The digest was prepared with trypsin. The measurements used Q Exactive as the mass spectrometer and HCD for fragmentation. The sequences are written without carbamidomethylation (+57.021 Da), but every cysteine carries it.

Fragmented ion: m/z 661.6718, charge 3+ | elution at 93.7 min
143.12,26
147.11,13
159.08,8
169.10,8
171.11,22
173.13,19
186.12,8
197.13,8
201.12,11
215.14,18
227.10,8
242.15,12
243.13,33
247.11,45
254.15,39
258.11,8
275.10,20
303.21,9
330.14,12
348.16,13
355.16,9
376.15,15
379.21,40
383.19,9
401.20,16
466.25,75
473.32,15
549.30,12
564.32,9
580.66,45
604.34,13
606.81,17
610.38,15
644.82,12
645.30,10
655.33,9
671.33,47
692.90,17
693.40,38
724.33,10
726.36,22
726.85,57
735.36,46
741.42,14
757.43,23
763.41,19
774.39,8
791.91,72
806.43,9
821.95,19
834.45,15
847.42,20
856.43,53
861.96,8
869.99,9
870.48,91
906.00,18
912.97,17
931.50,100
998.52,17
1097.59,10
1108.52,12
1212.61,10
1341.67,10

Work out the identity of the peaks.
[(147.11, "y1 +K"), (303.21, "y2 +R"), (473.32, "y4 +AV"), (610.38, "y5 +H"), (741.42, "y6 +M"), (998.52, "y8 +QE"), (1097.59, "y9 +V"), (549.30, "y9(2+)"), (1212.61, "y10 +D"), (606.81, "y10(2+)"), (671.33, "y11(2+) +E"), (735.36, "y12(2+) +Q"), (791.91, "y13(2+) +L"), (856.43, "y14(2+) +E"), (912.97, "y15(2+) +L"), (159.08, "b2 +AS"), (401.20, "b4 +LE"), (726.36, "y12-H2O(2+)"), (726.85, "y12-NH3(2+)"), (847.42, "y14-H2O(2+)"), (254.15, "b3-H2O"), (383.19, "b4-H2O"), (143.12, "internal-AV-CO"), (171.11, "internal-AV"), (173.13, "internal-SL-CO"), (201.12, "internal-SL"), (215.14, "internal-LE-CO"), (242.15, "internal-LQ"), (243.13, "internal-LE"), (258.11, "internal-QE")]

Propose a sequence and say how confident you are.
ASLELQEDVQEMHAVRK
Probability correct: 99%
Other possibilities: none close

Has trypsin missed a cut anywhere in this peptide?
Yes: after R16 (1 in all).